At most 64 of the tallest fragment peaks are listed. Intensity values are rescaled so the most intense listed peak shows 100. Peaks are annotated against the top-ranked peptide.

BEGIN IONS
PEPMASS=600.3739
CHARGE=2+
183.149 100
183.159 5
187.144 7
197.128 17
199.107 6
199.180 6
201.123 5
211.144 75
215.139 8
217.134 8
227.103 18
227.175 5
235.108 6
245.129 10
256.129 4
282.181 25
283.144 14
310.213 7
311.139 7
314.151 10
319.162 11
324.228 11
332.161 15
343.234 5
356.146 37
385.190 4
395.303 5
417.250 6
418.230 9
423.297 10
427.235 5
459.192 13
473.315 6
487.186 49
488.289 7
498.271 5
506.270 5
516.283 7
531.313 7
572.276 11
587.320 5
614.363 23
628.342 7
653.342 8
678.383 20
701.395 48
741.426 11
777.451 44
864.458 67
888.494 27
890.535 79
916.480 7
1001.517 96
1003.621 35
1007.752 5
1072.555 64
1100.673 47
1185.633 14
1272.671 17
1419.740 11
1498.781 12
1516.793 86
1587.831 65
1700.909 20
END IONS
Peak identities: 319.162 -> y3+, 418.230 -> y4+, 531.313 -> y5+, 678.383 -> y6+, 777.451 -> y7+, 890.535 -> y8+, 1003.621 -> y9+, 1100.673 -> y10+, 197.128 -> b2+, 310.213 -> b3+, 423.297 -> b4+, 395.303 -> a4+, 324.228 -> int PIL, 417.250 -> int FLVG, 473.315 -> int ILVF
Possible sequences: {"VPILVFLVGDK": "very high"}
Formula: C59H98N12O14 | Backbone bonds with an ion: 8 of 10 | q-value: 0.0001 | From protein: Trafficking protein particle complex II-specific subunit 120 (TRS120, Q04183) | Residues: 718-728 | Organism: Saccharomyces cerevisiae | Precursor neutral mass: 1198.733 Da | Stretches of unproven order: G9-K11

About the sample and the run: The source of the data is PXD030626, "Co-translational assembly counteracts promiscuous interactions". The biological source of the sample is Saccharomyces cerevisiae. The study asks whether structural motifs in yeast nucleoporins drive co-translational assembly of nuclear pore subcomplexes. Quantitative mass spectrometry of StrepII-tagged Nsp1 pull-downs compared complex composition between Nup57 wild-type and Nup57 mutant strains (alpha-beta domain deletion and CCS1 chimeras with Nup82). Sample details: material: affinity pull-down eluate. Cleaved with trypsin. Tandem mass spectra were obtained on Orbitrap Fusion Lumos. Multiply charged fragments may be listed at their singly charged m/z, since the data were charge-deconvoluted.